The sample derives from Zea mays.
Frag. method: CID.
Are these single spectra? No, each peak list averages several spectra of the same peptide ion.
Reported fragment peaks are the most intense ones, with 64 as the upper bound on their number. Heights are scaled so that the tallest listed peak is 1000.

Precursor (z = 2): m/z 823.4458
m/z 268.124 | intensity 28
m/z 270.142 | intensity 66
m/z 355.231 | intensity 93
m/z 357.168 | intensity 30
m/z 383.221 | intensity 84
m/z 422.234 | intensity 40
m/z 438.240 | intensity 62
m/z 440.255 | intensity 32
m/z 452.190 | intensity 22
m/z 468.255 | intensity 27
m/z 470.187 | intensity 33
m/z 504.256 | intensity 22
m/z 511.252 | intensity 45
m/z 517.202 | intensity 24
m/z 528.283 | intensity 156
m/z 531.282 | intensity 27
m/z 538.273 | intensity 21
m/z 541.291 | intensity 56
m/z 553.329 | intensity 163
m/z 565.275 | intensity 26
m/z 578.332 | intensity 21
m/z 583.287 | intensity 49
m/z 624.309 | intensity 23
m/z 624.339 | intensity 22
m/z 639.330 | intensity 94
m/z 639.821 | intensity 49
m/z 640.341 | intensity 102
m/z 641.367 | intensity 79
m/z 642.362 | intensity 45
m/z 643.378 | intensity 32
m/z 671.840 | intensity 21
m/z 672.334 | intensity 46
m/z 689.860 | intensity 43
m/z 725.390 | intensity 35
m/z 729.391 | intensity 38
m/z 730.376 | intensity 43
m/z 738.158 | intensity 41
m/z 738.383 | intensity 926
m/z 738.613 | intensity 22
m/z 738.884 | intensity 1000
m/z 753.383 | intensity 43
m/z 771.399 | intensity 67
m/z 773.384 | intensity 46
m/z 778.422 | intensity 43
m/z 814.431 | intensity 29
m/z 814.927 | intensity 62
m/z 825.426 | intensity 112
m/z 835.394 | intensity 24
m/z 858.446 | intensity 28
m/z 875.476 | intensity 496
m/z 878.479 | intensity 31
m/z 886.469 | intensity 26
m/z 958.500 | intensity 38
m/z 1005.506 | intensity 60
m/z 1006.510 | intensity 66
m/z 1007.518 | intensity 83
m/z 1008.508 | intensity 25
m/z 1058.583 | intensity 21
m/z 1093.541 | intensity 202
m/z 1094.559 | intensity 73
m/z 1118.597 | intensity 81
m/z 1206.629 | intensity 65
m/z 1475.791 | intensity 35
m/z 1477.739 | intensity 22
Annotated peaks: y5 = 528.283 | y6 +L = 641.367 | y7 +H = 778.422 | y8 +P = 875.476 | y8++ = 438.240 | y9 +M = 1006.510 | y10 +S = 1093.541 | y11 +L = 1206.629 | y12++ +A = 639.330 | y13++ +T = 689.860 | y14++ +P = 738.383 | b6 = 553.329 | b8 +SM = 771.399 | b10 +PH = 1005.506 | b11 +L = 1118.597 | y5-NH3 = 511.252 | y6-NH3 = 624.339 | y8-NH3 = 858.446 | y10-H2O++ = 538.273 | b5-H2O = 422.234 | b8-H2O = 753.383 | prec-H2O++ = 814.431 | prec-NH3++ = 814.927 | internal PTA = 270.142 | internal PTAL = 383.221 | y12++ 13C = 639.821 | y6 13C = 642.362 | y14++ 13C = 738.884 | y9 13C = 1007.518 | y9 13C2 = 1008.508 | y10 13C = 1094.559
Match: AVPTALSMPHLPQGAR [almost certain]
Modified residues: none
Molecular formula: C72H120N22O20S
Monoisotopic mass: 1644.8770 Da
Intensity explained: 78%
Bonds covered: 10 of 15